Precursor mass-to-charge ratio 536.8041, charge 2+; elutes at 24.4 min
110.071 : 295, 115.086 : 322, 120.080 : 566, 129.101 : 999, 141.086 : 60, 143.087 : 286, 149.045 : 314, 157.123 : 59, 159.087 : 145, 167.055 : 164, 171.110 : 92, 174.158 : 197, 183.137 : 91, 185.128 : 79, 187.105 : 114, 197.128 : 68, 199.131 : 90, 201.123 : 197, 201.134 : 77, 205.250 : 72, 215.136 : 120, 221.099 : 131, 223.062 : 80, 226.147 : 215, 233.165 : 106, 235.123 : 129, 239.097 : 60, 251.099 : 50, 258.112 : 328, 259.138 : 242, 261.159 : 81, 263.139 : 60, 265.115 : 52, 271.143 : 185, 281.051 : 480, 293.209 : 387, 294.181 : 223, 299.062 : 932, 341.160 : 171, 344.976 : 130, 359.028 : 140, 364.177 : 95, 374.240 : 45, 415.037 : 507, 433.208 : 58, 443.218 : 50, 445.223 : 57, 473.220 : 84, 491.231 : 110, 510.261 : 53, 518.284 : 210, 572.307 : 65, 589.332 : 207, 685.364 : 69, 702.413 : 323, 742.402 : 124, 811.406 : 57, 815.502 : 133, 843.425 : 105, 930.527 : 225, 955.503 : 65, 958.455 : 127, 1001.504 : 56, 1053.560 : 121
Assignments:
  261.159 y2 +NK
  374.240 y3 +L
  589.332 y5 +QS
  702.413 y6 +I
  815.502 y7 +L
  258.112 b2 +QE
  129.101 y1-18
  572.307 y5-17
Suggested sequence: QELIQSLNK
ID confidence: probable
Precursor mass error: +1.1 ppm
Backbone bonds with an ion: 5 of 8

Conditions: The enzyme used for digestion was trypsin.